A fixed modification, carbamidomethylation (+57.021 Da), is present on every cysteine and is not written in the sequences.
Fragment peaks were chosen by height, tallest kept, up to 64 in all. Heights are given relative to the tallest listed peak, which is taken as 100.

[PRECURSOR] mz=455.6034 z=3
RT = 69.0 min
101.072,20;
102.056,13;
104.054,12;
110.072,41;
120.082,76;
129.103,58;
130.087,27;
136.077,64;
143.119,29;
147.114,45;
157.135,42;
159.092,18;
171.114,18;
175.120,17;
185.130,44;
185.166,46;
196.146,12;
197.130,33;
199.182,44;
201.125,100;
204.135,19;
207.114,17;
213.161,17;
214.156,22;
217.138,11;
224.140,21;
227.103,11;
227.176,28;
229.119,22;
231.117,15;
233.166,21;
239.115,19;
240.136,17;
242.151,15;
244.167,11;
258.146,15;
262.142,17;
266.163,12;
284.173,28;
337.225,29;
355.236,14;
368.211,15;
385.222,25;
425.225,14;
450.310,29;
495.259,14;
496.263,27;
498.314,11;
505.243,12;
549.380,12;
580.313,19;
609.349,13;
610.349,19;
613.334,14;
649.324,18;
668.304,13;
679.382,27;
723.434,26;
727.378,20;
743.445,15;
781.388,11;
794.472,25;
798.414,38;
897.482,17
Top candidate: QLIIVANDITHK
ID confidence: 99%
Calculated monoisotopic mass: 1363.7823 Da
Intensity explained: 32%
Cleavages seen: 9 of 11
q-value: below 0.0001
Protein's organism: Candida albicans
Neutral mass: 1363.788 Da
Residues whose order the peaks leave open: Q1-L2, D8-I9
Fragment matches: a1+ 101.07, imm. H 110.07, y1-H2O+ 129.10, y1-NH3+ 130.09, y1+ 147.11, a2+ 214.16, b2-H2O+ 224.14, b2+ 242.15, y2-H2O+ 266.16, y2+ 284.17, b3-H2O+ 337.23, b3+ 355.24, y3+ 385.22, b4-H2O+ 450.31, b5-H2O+ 549.38, y5+ 613.33, y6+ 727.38, y7-NH3+ 781.39, y7+ 798.41, y8+ 897.48

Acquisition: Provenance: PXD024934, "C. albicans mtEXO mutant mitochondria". The sample analysed here came from Candida albicans. Recorded for this sample: material: isolated mitochondria; extract: FASP trypsin digest. Proteins were proteolysed with trypsin. Precursors were fragmented using HCD; instrument: LTQ Orbitrap Elite.